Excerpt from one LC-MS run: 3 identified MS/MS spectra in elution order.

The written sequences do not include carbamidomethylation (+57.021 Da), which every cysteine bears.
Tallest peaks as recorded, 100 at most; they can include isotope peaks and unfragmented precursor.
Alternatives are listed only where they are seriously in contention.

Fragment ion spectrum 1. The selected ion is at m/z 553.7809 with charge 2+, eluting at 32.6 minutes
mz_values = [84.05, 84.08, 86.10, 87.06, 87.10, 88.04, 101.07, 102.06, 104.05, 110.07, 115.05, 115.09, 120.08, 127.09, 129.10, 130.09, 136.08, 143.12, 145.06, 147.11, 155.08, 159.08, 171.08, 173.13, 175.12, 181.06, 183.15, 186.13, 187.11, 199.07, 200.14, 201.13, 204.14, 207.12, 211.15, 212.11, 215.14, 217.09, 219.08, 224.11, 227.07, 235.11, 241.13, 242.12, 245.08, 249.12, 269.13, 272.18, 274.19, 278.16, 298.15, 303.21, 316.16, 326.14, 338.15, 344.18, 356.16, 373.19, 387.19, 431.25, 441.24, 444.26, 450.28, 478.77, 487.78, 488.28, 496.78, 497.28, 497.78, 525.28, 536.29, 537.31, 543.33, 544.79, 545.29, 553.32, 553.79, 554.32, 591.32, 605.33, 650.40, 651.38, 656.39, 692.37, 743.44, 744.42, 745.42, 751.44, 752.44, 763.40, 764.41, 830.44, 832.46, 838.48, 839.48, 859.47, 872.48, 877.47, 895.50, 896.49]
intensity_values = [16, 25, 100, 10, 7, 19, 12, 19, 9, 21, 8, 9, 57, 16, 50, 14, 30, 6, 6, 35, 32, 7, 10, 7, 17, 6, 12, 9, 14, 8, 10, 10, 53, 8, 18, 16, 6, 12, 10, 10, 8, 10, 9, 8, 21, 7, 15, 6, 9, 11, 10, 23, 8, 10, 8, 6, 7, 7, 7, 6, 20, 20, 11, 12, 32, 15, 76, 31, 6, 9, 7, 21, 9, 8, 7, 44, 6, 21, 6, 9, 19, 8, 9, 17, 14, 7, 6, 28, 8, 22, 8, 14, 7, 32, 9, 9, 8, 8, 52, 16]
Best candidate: EDVASDLVMK
Est. probability: 90%
Close rivals: none close
What each peak is: Imm-L/I at 86.10, y1-H2O at 129.10, y1 at 147.11, Imm-K-NH3 at 84.08, y7 at 763.40, b2 at 245.08, a1 at 102.06, Imm-D at 88.04, y6 at 692.37, Imm-E-H2O at 84.05, y1-NH3 at 130.09, a2 at 217.09, y2 at 278.16, b3-H2O at 326.14, Imm-M at 104.05, y5 at 605.33, b2-H2O at 227.07, y7 iso1 at 764.41, Imm-L/I iso1 at 87.10

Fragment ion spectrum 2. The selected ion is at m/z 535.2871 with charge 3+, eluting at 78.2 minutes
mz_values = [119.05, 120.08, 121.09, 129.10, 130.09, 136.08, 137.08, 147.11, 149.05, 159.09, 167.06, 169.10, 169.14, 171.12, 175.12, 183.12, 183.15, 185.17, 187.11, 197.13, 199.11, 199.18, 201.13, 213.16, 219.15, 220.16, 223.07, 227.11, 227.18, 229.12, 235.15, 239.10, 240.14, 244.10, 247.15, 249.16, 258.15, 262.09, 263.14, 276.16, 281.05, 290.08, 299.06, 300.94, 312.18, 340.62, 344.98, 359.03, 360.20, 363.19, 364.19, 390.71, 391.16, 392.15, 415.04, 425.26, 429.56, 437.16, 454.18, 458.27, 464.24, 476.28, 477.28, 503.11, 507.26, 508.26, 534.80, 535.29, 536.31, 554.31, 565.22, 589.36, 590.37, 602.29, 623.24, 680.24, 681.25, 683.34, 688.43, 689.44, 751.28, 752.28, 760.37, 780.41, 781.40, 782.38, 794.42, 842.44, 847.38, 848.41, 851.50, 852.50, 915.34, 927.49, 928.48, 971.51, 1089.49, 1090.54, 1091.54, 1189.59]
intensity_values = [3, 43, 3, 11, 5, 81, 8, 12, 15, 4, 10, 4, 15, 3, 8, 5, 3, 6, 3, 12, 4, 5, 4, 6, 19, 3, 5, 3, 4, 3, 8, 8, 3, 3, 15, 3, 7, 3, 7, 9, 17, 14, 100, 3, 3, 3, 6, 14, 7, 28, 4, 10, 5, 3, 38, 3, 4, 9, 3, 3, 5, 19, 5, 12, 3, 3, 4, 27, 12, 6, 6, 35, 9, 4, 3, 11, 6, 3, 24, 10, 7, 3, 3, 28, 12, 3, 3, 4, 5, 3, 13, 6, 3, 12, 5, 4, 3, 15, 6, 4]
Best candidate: VFAPVYFPEELHR
Est. probability: 98%
Close rivals: none close
What each peak is: Imm-Y at 136.08, Imm-F at 120.08, y6 at 780.41, p+++ at 535.29, a2 at 219.15, y8 at 1090.54, b2 at 247.15, y7 at 927.49, y6++ at 390.71, Imm-Y iso1 at 137.08, y1 at 175.12, y8 iso1 at 1091.54, y4 at 554.31, y7++ at 464.24, y9 at 1189.59, y10+++ at 429.56, y2 at 312.18, Imm-F iso1 at 121.09, y3 at 425.26, y5 at 683.34, PVYF internal at 507.26, a2 iso1 at 220.16

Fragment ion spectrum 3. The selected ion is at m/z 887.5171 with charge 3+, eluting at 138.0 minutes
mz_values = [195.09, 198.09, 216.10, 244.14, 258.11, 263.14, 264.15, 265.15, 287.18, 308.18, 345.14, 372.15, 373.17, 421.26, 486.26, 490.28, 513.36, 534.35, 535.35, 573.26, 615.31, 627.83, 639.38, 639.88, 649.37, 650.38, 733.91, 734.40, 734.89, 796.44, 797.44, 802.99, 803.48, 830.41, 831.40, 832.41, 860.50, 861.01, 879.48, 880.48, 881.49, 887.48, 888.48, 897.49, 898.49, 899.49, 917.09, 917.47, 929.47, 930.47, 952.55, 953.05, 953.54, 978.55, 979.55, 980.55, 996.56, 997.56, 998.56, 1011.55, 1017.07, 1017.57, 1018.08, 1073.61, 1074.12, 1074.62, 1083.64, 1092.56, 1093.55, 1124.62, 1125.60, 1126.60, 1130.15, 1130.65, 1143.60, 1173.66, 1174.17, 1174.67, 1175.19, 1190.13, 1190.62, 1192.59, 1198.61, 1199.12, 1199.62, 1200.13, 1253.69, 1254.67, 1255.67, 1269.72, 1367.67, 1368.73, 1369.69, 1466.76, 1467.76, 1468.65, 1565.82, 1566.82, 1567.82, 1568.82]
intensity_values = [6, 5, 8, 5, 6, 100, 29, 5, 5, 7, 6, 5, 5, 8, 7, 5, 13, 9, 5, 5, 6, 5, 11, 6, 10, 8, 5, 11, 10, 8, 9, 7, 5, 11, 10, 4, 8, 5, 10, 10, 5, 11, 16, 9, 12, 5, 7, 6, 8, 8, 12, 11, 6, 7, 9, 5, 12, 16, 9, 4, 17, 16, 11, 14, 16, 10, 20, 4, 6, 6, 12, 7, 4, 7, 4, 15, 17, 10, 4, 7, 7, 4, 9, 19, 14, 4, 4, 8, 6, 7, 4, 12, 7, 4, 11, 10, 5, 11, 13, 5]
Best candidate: ASGVSLLEALDTILPPTRPTDKPLR
Est. probability: 99%
Close rivals: none close
What each peak is: y9 at 1083.64, b20++ at 1017.07, y19++ iso1 at 1074.12, b20++ iso1 at 1017.57, y21++ at 1173.66, y19++ at 1073.61, y4 at 513.36, y17++ at 952.55, y11++ at 639.38, b20++ iso2 at 1018.08, y17++ iso1 at 953.05, y19++ iso2 at 1074.62, b3 at 216.10, y15++ at 860.50, y14++ at 802.99, y20++ iso1 at 1130.65, y11++ iso1 at 639.88, y15++ iso1 at 861.01, b3-H2O at 198.09, y20++ at 1130.15

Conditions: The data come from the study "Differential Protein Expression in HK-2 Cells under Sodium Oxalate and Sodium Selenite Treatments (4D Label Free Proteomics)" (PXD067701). The analysed material came from Homo sapiens. Recorded for this sample: strain: HK-2; material: cells; treatment: sodium oxalate. Protease used: trypsin. For these measurements the instrument was Q Exactive and fragmentation was done by HCD.